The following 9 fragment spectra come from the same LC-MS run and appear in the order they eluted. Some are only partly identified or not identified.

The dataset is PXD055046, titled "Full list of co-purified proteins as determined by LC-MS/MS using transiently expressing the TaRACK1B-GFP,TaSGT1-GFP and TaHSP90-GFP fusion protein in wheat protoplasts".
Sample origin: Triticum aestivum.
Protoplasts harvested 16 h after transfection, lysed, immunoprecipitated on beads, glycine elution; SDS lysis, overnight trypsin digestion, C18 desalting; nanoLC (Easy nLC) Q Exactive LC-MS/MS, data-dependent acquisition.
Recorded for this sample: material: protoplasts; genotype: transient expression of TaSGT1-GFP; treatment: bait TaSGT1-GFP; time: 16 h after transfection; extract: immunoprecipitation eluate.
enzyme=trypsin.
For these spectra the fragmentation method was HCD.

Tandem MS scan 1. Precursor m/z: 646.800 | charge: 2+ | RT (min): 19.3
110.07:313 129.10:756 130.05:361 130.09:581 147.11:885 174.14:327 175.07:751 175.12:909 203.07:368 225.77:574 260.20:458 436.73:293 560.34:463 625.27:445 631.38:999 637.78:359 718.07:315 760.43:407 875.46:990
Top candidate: DSSQDEAGTAAIK
Estimated probability: 99%
Annotated peaks:
110.07 313 none
129.10 756 y1-18
130.05 361 none
130.09 581 y1-17
147.11 885 y1
174.14 327 none
175.07 751 a2
175.12 909 none
203.07 368 b2
225.77 574 none
260.20 458 y2
436.73 293 none
560.34 463 y6
625.27 445 none
631.38 999 y7
637.78 359 none
718.07 315 none
760.43 407 y8
875.46 990 y9

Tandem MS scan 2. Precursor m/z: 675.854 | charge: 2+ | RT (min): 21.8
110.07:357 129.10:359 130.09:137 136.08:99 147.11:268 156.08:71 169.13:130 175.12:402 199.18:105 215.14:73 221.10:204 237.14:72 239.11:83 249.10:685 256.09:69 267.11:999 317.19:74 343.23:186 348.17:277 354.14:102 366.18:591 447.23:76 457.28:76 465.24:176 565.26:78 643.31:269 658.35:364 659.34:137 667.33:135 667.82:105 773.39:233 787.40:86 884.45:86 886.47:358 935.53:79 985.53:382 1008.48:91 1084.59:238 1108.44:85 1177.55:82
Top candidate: EHVVLDGSGNPVK
Estimated probability: 99%
Annotated peaks:
110.07 357 imm H
129.10 359 y1-18
130.09 137 y1-17
136.08 99 none
147.11 268 y1
156.08 71 none
169.13 130 none
175.12 402 none
199.18 105 none
215.14 73 none
221.10 204 none
237.14 72 int. HV
239.11 83 a2
249.10 685 b2-18
256.09 69 none
267.11 999 b2
317.19 74 none
343.23 186 y3
348.17 277 b3-18
354.14 102 none
366.18 591 b3
447.23 76 none
457.28 76 y4
465.24 176 b4
565.26 78 none
643.31 269 none
658.35 364 y7
659.34 137 none
667.33 135 none
667.82 105 none
773.39 233 y8
787.40 86 none
884.45 86 none
886.47 358 y9
935.53 79 none
985.53 382 y10
1008.48 91 b10
1084.59 238 y11
1108.44 85 none
1177.55 82 none

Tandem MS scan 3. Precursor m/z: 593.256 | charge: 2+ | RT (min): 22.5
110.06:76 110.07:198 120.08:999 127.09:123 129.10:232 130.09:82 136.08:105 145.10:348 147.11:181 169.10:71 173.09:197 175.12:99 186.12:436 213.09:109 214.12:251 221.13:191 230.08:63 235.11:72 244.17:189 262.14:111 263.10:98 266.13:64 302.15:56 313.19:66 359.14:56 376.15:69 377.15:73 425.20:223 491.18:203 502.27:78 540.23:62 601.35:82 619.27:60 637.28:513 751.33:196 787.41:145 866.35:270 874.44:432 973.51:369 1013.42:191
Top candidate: ATFDNPDYDK
Estimated probability: 99%
Annotated peaks:
110.06 76 none
110.07 198 none
120.08 999 imm F
127.09 123 none
129.10 232 y1-18
130.09 82 y1-17
136.08 105 imm Y
145.10 348 a2
147.11 181 y1
169.10 71 none
173.09 197 b2
175.12 99 none
186.12 436 none
213.09 109 int. PD
214.12 251 none
221.13 191 none
230.08 63 int. DN
235.11 72 int. FD-28
244.17 189 none
262.14 111 y2
263.10 98 int. FD
266.13 64 none
302.15 56 b3-18
313.19 66 none
359.14 56 none
376.15 69 int. PDY
377.15 73 int. FDN
425.20 223 y3
491.18 203 int. PDYD
502.27 78 none
540.23 62 y4
601.35 82 none
619.27 60 y5-18
637.28 513 y5
751.33 196 y6
787.41 145 none
866.35 270 y7
874.44 432 none
973.51 369 none
1013.42 191 y8
Probable second peptide in the scan: NVVSGEVAAAGGR, charge 2, m/z 593.81; its peaks: 175.12 [y1] | 214.12 [b2] | 313.19 [b3] | 502.27 [y6] | 601.35 [y7] | 787.41 [y9] | 874.44 [y10] | 973.51 [y11]

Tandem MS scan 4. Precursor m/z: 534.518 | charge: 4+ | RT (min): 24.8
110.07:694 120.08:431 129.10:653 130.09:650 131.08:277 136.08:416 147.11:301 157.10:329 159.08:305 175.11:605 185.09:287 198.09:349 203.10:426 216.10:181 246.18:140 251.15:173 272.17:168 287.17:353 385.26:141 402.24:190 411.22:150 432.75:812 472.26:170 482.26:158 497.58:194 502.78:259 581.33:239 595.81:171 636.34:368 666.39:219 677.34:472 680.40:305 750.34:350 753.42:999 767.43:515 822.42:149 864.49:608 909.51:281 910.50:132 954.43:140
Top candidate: LRSDYDFGHTVHANHLPR
Estimated probability: 90%
Annotated peaks:
110.07 694 imm H
120.08 431 imm F
129.10 653 none
130.09 650 none
131.08 277 none
136.08 416 imm Y
147.11 301 none
157.10 329 none
159.08 305 none
175.11 605 none
185.09 287 none
198.09 349 none
203.10 426 none
216.10 181 none
246.18 140 none
251.15 173 none
272.17 168 y2
287.17 353 none
385.26 141 y3
402.24 190 none
411.22 150 none
432.75 812 none
472.26 170 b4
482.26 158 none
497.58 194 none
502.78 259 none
581.33 239 none
595.81 171 none
636.34 368 none
666.39 219 none
677.34 472 none
680.40 305 none
750.34 350 b6
753.42 999 none
767.43 515 none
822.42 149 none
864.49 608 none
909.51 281 none
910.50 132 none
954.43 140 b8

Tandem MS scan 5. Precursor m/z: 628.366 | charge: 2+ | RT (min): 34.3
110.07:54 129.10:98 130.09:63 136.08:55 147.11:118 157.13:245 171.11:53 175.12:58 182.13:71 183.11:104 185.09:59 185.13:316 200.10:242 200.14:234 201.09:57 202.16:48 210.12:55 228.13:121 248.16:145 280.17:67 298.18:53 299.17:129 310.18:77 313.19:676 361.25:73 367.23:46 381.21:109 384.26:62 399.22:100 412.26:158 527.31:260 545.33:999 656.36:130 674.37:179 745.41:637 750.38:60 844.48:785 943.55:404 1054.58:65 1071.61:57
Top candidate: LAQVVAEPSLTK
Estimated probability: 99%
Annotated peaks:
110.07 54 none
129.10 98 y1-18
130.09 63 y1-17
136.08 55 none
147.11 118 y1
157.13 245 a2
171.11 53 int. VA
175.12 58 none
182.13 71 none
183.11 104 none
185.09 59 none
185.13 316 b2
200.10 242 int. AQ
200.14 234 int. QV-28
201.09 57 int. AE
202.16 48 none
210.12 55 none
228.13 121 int. QV
248.16 145 y2
280.17 67 int. PSL-18
298.18 53 int. PSL
299.17 129 int. AQV
310.18 77 none
313.19 676 b3
361.25 73 y3
367.23 46 none
381.21 109 none
384.26 62 a4
399.22 100 int. VVAE
412.26 158 b4
527.31 260 y10-18^2
545.33 999 y5
656.36 130 y6-18
674.37 179 y6
745.41 637 y7
750.38 60 none
844.48 785 y8
943.55 404 y9
1054.58 65 y10-17
1071.61 57 y10

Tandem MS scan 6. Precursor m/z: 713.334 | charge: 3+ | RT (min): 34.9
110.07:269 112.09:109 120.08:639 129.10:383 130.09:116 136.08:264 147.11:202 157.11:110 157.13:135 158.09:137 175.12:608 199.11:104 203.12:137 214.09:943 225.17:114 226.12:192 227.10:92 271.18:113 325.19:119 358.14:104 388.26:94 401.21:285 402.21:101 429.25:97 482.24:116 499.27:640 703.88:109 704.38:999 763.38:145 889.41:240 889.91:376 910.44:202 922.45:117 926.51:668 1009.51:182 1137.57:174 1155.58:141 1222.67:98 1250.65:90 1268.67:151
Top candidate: FM[+15.9949]PSQADEEAHQLSYLQK
Estimated probability: 60%
Other contenders: none of these, 40%
Annotated peaks:
110.07 269 imm H
112.09 109 none
120.08 639 imm F
129.10 383 y1-18
130.09 116 y1-17
136.08 264 imm Y
147.11 202 y1
157.11 110 none
157.13 135 none
158.09 137 none
175.12 608 none
199.11 104 none
203.12 137 none
214.09 943 none
225.17 114 none
226.12 192 none
227.10 92 none
271.18 113 none
325.19 119 none
358.14 104 none
388.26 94 y3
401.21 285 none
402.21 101 none
429.25 97 none
482.24 116 none
499.27 640 none
703.88 109 none
704.38 999 none
763.38 145 none
889.41 240 none
889.91 376 none
910.44 202 none
922.45 117 y16^2
926.51 668 none
1009.51 182 none
1137.57 174 none
1155.58 141 none
1222.67 98 none
1250.65 90 none
1268.67 151 none

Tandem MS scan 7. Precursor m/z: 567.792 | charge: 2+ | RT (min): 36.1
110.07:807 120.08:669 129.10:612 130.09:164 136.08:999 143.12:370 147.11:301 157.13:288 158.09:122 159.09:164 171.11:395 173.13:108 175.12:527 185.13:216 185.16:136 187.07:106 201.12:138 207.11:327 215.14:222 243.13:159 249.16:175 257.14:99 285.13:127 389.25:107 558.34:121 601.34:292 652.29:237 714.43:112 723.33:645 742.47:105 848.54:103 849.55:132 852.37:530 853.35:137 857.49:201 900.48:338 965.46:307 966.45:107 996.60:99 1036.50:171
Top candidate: AYGELPDTLR
Estimated probability: 99%
Annotated peaks:
110.07 807 none
120.08 669 none
129.10 612 none
130.09 164 none
136.08 999 imm Y
143.12 370 none
147.11 301 none
157.13 288 none
158.09 122 y1-17
159.09 164 none
171.11 395 none
173.13 108 none
175.12 527 y1
185.13 216 none
185.16 136 none
187.07 106 none
201.12 138 none
207.11 327 a2
215.14 222 none
243.13 159 none
249.16 175 none
257.14 99 none
285.13 127 none
389.25 107 y3
558.34 121 none
601.34 292 y5
652.29 237 none
714.43 112 y6
723.33 645 none
742.47 105 none
848.54 103 none
849.55 132 none
852.37 530 none
853.35 137 none
857.49 201 none
900.48 338 y8
965.46 307 none
966.45 107 none
996.60 99 none
1036.50 171 none

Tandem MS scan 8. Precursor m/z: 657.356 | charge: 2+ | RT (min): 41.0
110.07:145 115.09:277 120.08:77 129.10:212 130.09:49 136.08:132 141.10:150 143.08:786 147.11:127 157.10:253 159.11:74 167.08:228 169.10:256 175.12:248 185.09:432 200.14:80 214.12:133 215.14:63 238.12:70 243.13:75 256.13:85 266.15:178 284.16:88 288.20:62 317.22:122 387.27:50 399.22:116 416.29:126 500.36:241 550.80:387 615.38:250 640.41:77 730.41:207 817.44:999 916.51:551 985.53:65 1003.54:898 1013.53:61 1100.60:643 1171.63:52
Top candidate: AAAPSVSDDLVLR
Estimated probability: 99%
Annotated peaks:
110.07 145 none
115.09 277 a2
120.08 77 none
129.10 212 none
130.09 49 none
136.08 132 none
141.10 150 int. AP-28
143.08 786 b2
147.11 127 none
157.10 253 int. PS-28
159.11 74 none
167.08 228 int. PS-18
169.10 256 int. AP
175.12 248 y1
185.09 432 int. PS
200.14 80 none
214.12 133 b3
215.14 63 none
238.12 70 int. APS-18
243.13 75 none
256.13 85 int. APS
266.15 178 int. PSV-18
284.16 88 int. PSV
288.20 62 y2
317.22 122 none
387.27 50 y3
399.22 116 none
416.29 126 none
500.36 241 y4
550.80 387 y10^2
615.38 250 y5
640.41 77 none
730.41 207 y6
817.44 999 y7
916.51 551 y8
985.53 65 y9-18
1003.54 898 y9
1013.53 61 none
1100.60 643 y10
1171.63 52 y11

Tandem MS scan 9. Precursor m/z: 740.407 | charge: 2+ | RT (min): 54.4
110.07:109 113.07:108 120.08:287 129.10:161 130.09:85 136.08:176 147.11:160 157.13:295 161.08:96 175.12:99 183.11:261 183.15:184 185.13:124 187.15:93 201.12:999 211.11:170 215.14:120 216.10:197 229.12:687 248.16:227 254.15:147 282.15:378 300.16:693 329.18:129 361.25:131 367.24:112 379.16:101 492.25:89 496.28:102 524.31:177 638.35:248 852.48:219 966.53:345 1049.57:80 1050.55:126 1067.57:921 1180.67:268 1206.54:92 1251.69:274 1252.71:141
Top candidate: EVAITNLTNYLTK
Estimated probability: 99%
Annotated peaks:
110.07 109 none
113.07 108 none
120.08 287 none
129.10 161 y1-18
130.09 85 y1-17
136.08 176 imm Y
147.11 160 y1
157.13 295 int. AI-28
161.08 96 none
175.12 99 none
183.11 261 none
183.15 184 none
185.13 124 int. AI
187.15 93 int. IT-28
201.12 999 a2
211.11 170 b2-18
215.14 120 int. IT
216.10 197 int. TN
229.12 687 b2
248.16 227 y2
254.15 147 none
282.15 378 b3-18
300.16 693 b3
329.18 129 int. ITN
361.25 131 y3
367.24 112 none
379.16 101 int. TNY
492.25 89 int. LTNY
496.28 102 b5-18
524.31 177 y4
638.35 248 y5
852.48 219 y7
966.53 345 y8
1049.57 80 y9-18
1050.55 126 y9-17
1067.57 921 y9
1180.67 268 y10
1206.54 92 none
1251.69 274 y11
1252.71 141 none